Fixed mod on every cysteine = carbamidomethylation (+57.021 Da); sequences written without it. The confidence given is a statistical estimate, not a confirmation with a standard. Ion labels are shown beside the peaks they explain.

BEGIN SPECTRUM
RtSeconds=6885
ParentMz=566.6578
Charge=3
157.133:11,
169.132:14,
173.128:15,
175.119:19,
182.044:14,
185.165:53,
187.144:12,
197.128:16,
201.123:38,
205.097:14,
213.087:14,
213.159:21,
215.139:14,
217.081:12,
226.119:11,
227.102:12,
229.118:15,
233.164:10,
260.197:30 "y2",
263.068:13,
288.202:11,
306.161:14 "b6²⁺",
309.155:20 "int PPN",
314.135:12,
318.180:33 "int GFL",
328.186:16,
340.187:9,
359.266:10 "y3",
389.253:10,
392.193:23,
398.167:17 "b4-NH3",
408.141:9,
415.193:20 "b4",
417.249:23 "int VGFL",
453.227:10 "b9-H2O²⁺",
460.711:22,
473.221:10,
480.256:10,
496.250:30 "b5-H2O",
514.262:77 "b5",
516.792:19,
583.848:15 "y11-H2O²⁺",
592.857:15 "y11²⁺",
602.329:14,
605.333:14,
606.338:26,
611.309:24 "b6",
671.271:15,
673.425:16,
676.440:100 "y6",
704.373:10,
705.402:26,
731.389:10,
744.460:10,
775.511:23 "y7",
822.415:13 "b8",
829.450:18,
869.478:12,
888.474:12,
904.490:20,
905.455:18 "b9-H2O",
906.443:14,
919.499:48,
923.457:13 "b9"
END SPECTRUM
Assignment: DGNKVPPNTVGFLVIK [99%]
PTMs: none
Elemental formula: C78H128N20O22
Monoisotopic mass: 1696.9512 Da
Precursor mass error: +0.2 ppm
Matched intensity: 40%
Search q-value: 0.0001
Taxon: Aquifex aeolicus

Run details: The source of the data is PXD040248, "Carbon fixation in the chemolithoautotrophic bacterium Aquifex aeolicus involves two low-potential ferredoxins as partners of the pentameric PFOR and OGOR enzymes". Species sampled: Aquifex aeolicus. The sample: strain: VF5; material: cells; medium: SME mineral medium with thiosulfate under H2/CO2; time: late exponential phase; extract: total protein extract (5% SDS), S-Trap digestion. Protein cleavage by trypsin. The instrument in this experiment was Q Exactive; ions were fragmented by HCD.